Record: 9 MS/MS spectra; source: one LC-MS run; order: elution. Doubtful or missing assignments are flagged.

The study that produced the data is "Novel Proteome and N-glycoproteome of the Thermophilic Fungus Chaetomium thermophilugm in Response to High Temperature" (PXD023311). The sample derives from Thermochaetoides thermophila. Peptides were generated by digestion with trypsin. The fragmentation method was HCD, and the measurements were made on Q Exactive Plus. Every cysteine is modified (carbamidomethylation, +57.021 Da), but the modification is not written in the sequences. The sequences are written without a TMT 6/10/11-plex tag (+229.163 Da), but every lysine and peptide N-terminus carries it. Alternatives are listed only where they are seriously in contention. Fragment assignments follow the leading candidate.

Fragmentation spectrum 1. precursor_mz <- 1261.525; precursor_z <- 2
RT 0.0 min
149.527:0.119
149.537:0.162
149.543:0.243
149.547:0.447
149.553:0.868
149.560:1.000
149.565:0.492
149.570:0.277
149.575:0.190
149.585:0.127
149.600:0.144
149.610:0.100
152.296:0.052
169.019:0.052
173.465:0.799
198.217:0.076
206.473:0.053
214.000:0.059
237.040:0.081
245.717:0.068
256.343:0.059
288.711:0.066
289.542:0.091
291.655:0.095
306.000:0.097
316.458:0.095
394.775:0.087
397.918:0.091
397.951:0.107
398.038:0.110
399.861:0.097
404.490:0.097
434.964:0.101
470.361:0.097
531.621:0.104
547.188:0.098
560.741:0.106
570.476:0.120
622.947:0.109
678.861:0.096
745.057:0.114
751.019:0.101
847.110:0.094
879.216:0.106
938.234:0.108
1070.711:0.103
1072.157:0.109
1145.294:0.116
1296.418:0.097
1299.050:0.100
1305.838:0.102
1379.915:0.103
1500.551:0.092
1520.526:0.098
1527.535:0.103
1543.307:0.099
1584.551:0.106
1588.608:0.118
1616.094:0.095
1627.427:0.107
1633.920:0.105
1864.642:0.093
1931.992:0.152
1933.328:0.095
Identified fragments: none
Assignment: not identified
Precursor neutral mass: 2521.035 Da

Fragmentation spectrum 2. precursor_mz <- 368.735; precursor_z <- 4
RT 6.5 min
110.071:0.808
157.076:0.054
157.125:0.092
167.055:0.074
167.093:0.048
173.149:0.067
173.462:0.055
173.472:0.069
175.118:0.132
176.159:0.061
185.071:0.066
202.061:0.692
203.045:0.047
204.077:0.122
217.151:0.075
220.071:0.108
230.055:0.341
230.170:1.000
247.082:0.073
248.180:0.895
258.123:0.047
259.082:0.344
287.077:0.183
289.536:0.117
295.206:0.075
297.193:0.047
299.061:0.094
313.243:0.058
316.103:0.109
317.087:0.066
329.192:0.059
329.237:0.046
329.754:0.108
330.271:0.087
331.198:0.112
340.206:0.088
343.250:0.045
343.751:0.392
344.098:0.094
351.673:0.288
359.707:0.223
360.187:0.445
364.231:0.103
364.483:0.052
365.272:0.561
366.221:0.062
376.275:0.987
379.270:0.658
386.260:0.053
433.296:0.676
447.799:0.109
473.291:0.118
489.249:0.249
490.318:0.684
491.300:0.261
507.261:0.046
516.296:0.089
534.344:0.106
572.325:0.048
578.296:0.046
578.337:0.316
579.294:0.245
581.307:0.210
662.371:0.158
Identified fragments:
ion	m/z
y1+ +K	376.275
y2+ +D	491.300
y3+ +S	578.337
b1+ +V	329.237
b2++ +K	343.751
b3++ +A	379.270
b4++ +H	447.799
b6+++ +SD	366.221
y2-H2O+	473.291
prec-H2O++++	364.231
imm H	110.071
cleaved tag	230.170
prec-H2O++++ iso1	364.483
Assignment: VKAHSDK
Match confidence: highly likely, 90%
Other contenders: none close
Cleavages seen: 6 of 6; Protein's organism: Chaetomium thermophilum; Precursor neutral mass: 1470.911 Da

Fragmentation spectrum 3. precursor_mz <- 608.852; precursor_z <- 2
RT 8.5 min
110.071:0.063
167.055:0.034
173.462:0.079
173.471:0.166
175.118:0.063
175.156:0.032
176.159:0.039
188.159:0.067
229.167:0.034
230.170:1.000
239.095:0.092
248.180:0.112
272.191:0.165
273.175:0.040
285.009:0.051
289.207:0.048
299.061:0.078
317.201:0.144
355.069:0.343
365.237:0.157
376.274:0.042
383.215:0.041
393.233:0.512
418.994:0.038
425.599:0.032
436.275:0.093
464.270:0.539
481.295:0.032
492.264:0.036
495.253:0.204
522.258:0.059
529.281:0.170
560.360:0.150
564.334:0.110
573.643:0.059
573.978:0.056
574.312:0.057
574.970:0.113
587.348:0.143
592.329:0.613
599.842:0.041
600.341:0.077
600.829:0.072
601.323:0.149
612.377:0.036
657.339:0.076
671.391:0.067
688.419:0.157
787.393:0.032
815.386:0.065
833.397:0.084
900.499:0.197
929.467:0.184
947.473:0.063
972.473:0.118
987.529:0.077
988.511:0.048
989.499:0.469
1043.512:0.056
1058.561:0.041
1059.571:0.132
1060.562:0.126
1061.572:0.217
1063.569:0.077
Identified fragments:
ion	m/z
y1+ +K	376.274
y3+ +PS	560.360
y4+ +Q	688.419
y6+ +PD	900.499
b1+ +S	317.201
b3+ +PD	529.281
b4+ +Q	657.339
y4-NH3+	671.391
a1+	289.207
prec-H2O++	599.842
prec-NH3++	600.341
cleaved tag	230.170
Assignment: SPDQPSK
Match confidence: about even, 40%
Other contenders: anything else (about even, 60%)
Precursor neutral mass: 1215.689 Da

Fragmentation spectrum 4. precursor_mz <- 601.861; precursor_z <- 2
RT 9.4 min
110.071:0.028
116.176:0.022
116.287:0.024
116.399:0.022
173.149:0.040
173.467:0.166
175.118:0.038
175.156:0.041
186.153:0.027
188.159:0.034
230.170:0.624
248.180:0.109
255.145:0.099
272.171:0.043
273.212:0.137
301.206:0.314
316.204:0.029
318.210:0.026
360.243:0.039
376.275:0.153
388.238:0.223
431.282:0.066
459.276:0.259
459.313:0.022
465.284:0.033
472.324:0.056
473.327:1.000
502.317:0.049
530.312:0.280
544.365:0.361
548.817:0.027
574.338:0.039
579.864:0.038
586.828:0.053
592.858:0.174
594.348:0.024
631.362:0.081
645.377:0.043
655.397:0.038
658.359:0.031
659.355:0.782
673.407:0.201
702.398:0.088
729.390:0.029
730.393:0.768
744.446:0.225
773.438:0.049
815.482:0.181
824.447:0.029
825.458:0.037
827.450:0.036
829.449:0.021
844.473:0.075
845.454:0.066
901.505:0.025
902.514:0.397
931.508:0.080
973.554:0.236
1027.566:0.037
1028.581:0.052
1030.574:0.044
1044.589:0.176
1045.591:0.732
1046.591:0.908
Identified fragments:
ion	m/z
y1+ +K	376.275
y2+ +P	473.327
y3+ +A	544.365
y7+	902.514
b1+ +A	301.206
b5+	659.355
b6+ +A	730.393
b7+ +P	827.450
a1+	273.212
a5+	631.362
a6+	702.398
prec-H2O++	592.858
cleaved tag	230.170
Assignment: AATADAPK
Match confidence: less likely, 30%
Other contenders: anything else (more likely than not, 70%)
Precursor neutral mass: 1201.707 Da

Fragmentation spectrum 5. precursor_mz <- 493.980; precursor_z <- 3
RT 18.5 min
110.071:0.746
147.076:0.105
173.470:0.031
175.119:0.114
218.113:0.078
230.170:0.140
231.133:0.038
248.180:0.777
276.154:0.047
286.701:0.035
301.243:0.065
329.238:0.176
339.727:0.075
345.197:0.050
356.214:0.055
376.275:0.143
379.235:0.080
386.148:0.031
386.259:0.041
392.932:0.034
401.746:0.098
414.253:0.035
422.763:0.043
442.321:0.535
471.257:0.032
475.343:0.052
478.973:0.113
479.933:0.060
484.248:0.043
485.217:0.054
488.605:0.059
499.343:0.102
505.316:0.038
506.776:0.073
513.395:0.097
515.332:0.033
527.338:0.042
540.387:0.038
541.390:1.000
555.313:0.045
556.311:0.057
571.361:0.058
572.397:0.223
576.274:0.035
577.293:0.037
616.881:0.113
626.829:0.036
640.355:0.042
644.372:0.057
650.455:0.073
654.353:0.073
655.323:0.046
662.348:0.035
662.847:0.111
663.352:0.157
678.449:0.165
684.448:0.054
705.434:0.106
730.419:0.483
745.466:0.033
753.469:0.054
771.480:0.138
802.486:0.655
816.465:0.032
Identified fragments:
ion	m/z
y1+ +K	376.275
y2+ +V	475.343
y3+ +P	572.397
y3++	286.701
b1+ +V	329.238
b2+ +L	442.321
b3+ +E	571.361
b4+ +L	684.448
b5+ +S	771.480
b5-H2O+	753.469
a1+	301.243
int LEL	356.214
imm H	110.071
cleaved tag	230.170
Assignment: VLELSHPVK
Match confidence: almost certain, 98%
Other contenders: none close
Cleavages seen: 8 of 8; Protein's organism: Chaetomium thermophilum; Precursor neutral mass: 1478.918 Da

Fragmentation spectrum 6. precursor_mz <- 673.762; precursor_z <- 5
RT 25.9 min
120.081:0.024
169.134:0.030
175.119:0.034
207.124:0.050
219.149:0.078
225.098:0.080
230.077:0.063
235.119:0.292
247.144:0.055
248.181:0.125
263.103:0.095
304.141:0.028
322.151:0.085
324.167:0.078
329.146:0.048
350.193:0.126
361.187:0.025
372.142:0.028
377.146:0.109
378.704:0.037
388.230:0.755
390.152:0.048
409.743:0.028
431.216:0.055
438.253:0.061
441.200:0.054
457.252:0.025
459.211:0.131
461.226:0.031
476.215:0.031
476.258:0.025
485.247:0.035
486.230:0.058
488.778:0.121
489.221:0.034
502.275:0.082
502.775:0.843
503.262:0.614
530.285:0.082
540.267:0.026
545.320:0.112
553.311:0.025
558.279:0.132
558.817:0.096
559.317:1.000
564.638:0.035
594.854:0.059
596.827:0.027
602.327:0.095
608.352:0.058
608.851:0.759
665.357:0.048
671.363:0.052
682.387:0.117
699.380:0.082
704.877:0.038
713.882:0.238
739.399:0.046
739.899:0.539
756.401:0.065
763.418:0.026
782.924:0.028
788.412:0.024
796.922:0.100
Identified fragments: none
Assignment: none found
Precursor neutral mass: 3363.774 Da

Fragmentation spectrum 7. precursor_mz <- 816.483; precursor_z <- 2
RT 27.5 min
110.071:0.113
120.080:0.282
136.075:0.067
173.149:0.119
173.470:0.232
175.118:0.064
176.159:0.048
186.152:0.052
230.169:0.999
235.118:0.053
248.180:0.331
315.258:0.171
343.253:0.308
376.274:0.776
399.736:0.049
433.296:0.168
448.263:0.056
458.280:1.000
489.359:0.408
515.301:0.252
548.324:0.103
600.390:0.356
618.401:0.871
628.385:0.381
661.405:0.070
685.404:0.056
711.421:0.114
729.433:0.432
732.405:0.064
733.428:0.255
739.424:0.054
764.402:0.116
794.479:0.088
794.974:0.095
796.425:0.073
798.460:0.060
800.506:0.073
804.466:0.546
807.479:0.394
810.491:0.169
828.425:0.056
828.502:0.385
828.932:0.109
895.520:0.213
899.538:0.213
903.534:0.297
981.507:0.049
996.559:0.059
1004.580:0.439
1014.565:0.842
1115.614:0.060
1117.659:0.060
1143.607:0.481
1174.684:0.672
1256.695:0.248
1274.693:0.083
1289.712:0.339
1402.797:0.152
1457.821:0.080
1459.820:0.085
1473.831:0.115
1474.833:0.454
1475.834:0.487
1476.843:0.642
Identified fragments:
ion	m/z
y1+ +K	376.274
y7+	1004.580
y8+ +I	1117.659
y9+ +G	1174.684
y10+ +D	1289.712
b1+ +L	343.253
b2+ +D	458.280
b3+ +G	515.301
b4+ +I	628.385
b10+	1256.695
a1+	315.258
a4+	600.390
prec-H2O++	807.479
cleaved tag	230.169
Assignment: LDGILRAAGCK
Match confidence: about even, 50%
Other contenders: anything else (about even, 50%)
Precursor neutral mass: 1630.951 Da

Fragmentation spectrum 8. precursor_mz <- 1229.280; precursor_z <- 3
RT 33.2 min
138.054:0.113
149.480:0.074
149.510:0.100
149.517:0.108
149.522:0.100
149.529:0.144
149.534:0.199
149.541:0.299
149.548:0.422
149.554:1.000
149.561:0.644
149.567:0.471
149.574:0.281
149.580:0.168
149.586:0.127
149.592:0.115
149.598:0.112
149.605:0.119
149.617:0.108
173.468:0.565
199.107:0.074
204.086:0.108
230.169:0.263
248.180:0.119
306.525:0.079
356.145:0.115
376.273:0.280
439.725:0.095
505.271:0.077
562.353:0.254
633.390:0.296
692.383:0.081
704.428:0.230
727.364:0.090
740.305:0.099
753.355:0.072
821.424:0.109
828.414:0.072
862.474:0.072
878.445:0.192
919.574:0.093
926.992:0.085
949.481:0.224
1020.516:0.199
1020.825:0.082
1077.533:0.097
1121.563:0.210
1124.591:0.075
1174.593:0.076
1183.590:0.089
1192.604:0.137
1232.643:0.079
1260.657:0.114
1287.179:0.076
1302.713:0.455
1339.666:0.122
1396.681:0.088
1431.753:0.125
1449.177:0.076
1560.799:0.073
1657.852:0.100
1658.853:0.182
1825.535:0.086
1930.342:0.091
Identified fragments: none
Assignment: no confident match
Precursor neutral mass: 3684.818 Da

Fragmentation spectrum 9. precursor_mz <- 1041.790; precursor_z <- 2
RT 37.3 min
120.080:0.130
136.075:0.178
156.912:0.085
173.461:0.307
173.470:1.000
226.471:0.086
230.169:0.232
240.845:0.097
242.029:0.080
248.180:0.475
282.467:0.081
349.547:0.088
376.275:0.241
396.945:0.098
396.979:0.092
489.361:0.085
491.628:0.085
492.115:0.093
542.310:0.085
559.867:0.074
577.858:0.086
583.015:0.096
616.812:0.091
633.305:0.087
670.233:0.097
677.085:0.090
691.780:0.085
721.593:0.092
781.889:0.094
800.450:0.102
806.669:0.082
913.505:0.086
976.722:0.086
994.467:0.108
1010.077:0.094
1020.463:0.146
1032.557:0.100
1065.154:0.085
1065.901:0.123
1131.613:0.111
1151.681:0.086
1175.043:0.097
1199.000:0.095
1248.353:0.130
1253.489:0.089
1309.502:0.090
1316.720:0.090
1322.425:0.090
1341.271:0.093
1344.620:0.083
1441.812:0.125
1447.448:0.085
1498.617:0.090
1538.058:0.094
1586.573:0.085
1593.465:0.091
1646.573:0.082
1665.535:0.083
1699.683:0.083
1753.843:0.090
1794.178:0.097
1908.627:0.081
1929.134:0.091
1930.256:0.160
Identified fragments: none
Assignment: no reliable match
Precursor neutral mass: 2081.565 Da